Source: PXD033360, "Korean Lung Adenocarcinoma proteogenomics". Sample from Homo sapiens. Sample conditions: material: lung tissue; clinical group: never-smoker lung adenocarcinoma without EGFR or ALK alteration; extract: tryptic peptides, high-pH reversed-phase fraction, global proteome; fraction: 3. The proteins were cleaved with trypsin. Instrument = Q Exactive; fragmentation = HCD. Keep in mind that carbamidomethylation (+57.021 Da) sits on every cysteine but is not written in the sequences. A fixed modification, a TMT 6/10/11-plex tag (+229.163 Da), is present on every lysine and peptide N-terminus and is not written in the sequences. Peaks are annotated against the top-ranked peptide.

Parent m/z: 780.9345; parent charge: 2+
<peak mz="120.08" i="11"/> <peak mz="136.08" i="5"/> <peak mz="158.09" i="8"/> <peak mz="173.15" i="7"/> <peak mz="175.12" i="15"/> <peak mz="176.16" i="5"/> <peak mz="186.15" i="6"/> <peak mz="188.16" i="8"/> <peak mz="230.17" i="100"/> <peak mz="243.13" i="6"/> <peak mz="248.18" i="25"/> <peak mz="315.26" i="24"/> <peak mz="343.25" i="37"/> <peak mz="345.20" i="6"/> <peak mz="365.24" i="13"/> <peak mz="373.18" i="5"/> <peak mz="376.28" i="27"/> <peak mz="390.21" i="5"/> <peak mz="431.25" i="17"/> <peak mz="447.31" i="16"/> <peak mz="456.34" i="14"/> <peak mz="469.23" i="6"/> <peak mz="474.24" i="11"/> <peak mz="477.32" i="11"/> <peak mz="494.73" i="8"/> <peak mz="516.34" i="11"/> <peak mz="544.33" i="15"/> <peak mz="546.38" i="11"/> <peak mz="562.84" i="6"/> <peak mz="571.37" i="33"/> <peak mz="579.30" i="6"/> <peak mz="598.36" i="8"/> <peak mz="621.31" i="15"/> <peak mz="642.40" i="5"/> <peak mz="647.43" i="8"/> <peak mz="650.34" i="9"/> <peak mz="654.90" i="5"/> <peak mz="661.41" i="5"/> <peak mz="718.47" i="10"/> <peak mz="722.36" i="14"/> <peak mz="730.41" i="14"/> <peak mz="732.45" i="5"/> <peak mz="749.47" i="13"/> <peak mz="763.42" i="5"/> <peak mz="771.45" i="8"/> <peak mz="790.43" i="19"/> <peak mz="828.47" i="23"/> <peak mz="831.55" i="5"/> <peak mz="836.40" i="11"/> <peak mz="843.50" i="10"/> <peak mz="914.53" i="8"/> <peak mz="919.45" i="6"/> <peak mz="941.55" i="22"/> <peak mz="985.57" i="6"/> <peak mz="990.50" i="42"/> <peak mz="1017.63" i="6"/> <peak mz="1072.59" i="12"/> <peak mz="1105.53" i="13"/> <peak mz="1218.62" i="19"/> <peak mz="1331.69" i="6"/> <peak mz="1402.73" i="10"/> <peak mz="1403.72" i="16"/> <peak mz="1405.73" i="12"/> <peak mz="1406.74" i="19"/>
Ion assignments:
158.09 y1-17
175.12 y1
230.17 tag ion
315.26 a1
343.25 b1
373.18 y4-17
390.21 y4
456.34 b2
571.37 b3
642.40 b4
771.45 b5
790.43 y8
828.47 b6
941.55 b7
990.50 y10
1072.59 b8
1105.53 y11
1218.62 y12
Assignment: LLDAEGLMVTGGR
ID confidence: 99%
Mods: only the fixed ones; Elemental formula: C64[13C]4H118N17[15N]O21S; Monoisotopic mass: 1559.8544 Da; Explained intensity: 47%; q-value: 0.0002; Source protein: Apolipoprotein B receptor (APOBR, Q0VD83); Location: 916-928; Protein's organism: Homo sapiens; Neutral mass: 1559.854 Da; Stretches of unproven order: T10-G12